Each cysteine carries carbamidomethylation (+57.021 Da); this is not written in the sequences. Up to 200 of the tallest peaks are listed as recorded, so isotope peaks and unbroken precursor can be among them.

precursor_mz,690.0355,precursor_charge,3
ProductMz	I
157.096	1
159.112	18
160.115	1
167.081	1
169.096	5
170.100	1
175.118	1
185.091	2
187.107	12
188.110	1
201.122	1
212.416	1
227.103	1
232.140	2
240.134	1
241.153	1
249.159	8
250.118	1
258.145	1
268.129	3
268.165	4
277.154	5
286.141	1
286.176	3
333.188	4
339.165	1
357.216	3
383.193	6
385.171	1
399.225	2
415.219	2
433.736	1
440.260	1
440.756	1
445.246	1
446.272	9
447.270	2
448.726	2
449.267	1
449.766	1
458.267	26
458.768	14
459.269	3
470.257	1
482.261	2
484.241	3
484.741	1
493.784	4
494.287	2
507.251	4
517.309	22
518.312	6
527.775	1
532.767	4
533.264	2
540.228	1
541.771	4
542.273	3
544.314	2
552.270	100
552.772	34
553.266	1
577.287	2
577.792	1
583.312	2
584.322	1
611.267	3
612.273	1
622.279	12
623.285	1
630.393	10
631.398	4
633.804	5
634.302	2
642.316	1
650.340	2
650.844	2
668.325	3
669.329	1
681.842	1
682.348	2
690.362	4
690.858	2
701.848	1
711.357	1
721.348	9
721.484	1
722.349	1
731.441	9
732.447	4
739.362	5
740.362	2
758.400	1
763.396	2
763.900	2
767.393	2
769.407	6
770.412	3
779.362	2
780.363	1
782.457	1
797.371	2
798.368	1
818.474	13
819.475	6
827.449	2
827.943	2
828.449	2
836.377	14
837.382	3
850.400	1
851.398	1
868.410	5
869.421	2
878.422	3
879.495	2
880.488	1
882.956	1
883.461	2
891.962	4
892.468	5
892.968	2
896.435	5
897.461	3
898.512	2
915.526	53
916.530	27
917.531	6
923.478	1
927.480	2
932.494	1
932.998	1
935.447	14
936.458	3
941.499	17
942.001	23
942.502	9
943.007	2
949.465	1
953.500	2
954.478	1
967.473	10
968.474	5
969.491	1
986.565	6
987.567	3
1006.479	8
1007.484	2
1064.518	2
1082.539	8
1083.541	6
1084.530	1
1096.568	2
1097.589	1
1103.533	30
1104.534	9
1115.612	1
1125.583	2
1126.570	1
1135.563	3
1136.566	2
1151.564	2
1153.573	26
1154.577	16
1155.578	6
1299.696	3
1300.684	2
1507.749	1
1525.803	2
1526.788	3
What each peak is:
- y1, 175.118
- y2, 232.140
- y3, 333.188
- y4, 446.272
- y5, 517.309
- y6, 630.393
- y7, 731.441
- y8, 818.474
- y9, 915.526
- y9++, 458.267
- y10, 986.565
- y10++, 493.784
- y11, 1115.612
- y13, 1299.696
- y15++, 763.396
- y16++, 827.449
- y17++, 891.962
- y18++, 941.499
- b2, 187.107
- b3, 286.176
- b4, 415.219
- b7, 769.407
- b8++, 433.736
- b9, 953.500
- b10, 1082.539
- b10++, 541.771
- b11, 1153.573
- b11++, 577.287
- y7-H2O++, 357.216
- y11-H2O, 1097.589
- y17-H2O++, 882.956
- y18-H2O++, 932.494
- b2-H2O, 169.096
- b3-H2O, 268.165
- b10-H2O, 1064.518
- b10-H2O++, 532.767
- b11-H2O, 1135.563
- b15-H2O++, 767.393
- a2, 159.112
- a11, 1125.583
- PS-CO internal, 157.096
- PS-H2O internal, 167.081
- PS internal, 185.091
- PE internal, 227.103
- EK-H2O internal, 240.134
- EK internal, 258.145
- PST-H2O internal, 268.129
- PST internal, 286.141
- PSEA internal, 385.171
- PSTL internal, 399.225
- PSTLA internal, 470.257
- EKPE internal, 484.241
- PEPSE internal, 540.228
- PEPSEA internal, 611.267
- a2 M+1, 160.115
- b2-H2O M+1, 170.100
- b2 M+1, 188.110
- y9++ M+1, 458.768
- y9++ M+2, 459.269
- y10++ M+1, 494.287
- y5 M+1, 518.312
- b10-H2O++ M+1, 533.264
- b10++ M+1, 542.273
- b11++ M+1, 577.792
- PEPSEA internal M+1, 612.273
- y6 M+1, 631.398
- y7 M+1, 732.447
- y15++ M+1, 763.900
- b7 M+1, 770.412
- y8 M+1, 819.475
- y17-H2O++ M+1, 883.461
- y17++ M+1, 892.468
- y17++ M+2, 892.968
- y9 M+1, 916.530
- y9 M+2, 917.531
- y18-H2O++ M+1, 932.998
- y18++ M+1, 942.001
- y18++ M+2, 942.502
- y18++ M+3, 943.007
- y10 M+1, 987.567
- b10 M+1, 1083.541
- b11-H2O M+1, 1136.566
- b11 M+1, 1154.577
- b11 M+2, 1155.578
Leading candidate: SVVEKPEPSEAPSTLAITGR (confident)
Molecular formula: C89H150N24O32 | Mass error: -0.1 ppm | Explained intensity: 55% | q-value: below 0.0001 | Protein: UTP--glucose-1-phosphate uridylyltransferase (gtaB, A0A0D8FWZ8) | Location: 187-206 | Precursor neutral mass: 2067.085 Da | Termini: one end was not made by the enzyme | Residues whose order the peaks leave open: S1-V2, P6-E7

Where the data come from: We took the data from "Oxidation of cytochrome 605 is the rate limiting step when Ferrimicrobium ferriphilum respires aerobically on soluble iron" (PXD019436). Source species: Ferrimicrobium acidiphilum DSM 19497. Enzymatic digestion was performed using trypsin. Fragmentation: HCD; instrument: Orbitrap Fusion.